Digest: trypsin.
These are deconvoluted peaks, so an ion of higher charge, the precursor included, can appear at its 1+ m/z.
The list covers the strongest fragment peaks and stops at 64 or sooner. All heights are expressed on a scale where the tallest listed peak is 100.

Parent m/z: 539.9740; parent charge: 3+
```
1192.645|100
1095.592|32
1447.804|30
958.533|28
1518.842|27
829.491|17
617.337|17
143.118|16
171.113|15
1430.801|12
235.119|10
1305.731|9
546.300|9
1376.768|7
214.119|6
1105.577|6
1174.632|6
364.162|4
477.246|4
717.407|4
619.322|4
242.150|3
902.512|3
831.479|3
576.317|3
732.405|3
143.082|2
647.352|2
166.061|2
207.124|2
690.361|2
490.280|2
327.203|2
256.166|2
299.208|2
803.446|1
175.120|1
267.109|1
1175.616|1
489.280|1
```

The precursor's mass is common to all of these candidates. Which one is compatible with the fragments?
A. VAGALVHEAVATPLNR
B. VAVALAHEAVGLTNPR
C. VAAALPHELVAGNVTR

The answer is C, VAAALPHELVAGNVTR. The b and y ions that match come to 4 for A, 4 for B and 15 for C.

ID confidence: 99%
Marked peaks:
175.120 y1
489.280 y4
546.300 y5
617.337 y6
829.491 y8
958.533 y9
1095.592 y10
1192.645 y11
1305.731 y12
1376.768 y13
1447.804 y14
1518.842 y15
171.113 b2
242.150 b3
902.512 b9
1174.632 y11-H2O
1175.616 y11-NH3
143.118 a2
143.082 int(AA)
207.124 int(PH-CO)
214.119 int(NV)
235.119 int(PH)
256.166 int(AAL)
267.109 int(HE)
327.203 int(AAAL)
364.162 int(PHE)
477.246 int(LPHE)
576.317 int(PHELV)
647.352 int(PHELVA)